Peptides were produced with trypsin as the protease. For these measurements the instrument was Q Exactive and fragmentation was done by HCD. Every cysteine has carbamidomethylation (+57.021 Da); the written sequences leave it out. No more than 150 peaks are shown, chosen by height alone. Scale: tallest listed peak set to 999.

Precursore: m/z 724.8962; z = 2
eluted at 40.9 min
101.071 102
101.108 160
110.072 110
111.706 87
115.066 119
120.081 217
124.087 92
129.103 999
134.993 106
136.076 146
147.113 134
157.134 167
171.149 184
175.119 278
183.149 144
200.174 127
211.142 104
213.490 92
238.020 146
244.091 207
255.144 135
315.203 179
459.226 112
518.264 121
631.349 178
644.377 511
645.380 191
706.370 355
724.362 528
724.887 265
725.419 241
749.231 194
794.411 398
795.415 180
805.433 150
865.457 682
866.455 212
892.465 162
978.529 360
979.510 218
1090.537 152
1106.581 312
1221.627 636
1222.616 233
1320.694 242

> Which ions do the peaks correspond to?
y1: 175.119
y4: 518.264
y5: 631.349
y6: 794.411
y7: 865.457
y8: 978.529
y9: 1106.581
y10: 1221.627
y11: 1320.694
b2-NH3: 211.142
a1: 101.108
a2: 200.174
a3: 315.203
internal DQ: 244.091
imm(Q): 101.071
imm(Y): 136.076
y6 M+1: 795.415
y7 M+1: 866.455

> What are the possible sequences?
KVDQLAYLTNQR
Match confidence: very strong, 99%
Not ruled out: none found